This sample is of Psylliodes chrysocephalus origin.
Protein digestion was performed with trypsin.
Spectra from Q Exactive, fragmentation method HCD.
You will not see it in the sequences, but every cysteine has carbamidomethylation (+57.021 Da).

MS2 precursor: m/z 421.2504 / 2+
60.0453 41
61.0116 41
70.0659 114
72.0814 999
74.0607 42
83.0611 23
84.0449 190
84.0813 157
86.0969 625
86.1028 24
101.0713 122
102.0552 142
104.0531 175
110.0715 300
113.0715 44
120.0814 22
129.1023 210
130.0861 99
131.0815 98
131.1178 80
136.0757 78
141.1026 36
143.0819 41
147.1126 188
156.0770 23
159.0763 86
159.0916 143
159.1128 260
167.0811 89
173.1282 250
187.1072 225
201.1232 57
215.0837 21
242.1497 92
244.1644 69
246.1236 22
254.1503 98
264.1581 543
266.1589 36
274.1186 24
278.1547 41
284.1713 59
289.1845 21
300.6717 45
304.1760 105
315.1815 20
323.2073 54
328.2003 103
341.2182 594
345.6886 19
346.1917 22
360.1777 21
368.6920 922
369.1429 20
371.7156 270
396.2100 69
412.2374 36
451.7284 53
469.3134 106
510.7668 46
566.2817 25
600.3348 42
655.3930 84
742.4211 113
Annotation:
y(1) +K 147.1126
y(2) +P 244.1644
y(3) +P 341.2182
y(4) +K 469.3134
y(5) +W 655.3930
y(5)^2 328.2003
y(6) +S 742.4211
y(6)^2 371.7156
b(2) +VS 187.1072
y(1)-H2O 129.1023
y(1)-NH3 130.0861
y(3)-H2O 323.2073
a(2) 159.1128
int. WKP 412.2374
imm(S) 60.0453
imm(P) 70.0659
imm(V) 72.0814
imm(K-NH3) 84.0813
imm(W) 159.0916
Best match: VSWKPPK (confident, 99%)
Monoisotopic mass: 840.4858 Da; Matched intensity: 44%; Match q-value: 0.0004; Source protein: non-specific serine/threonine protein kinase (PSYICH_LOCUS4557, A0A9P0CR31); Residues: 2082-2088; Species: Psylliodes chrysocephalus; Order taken from the database: none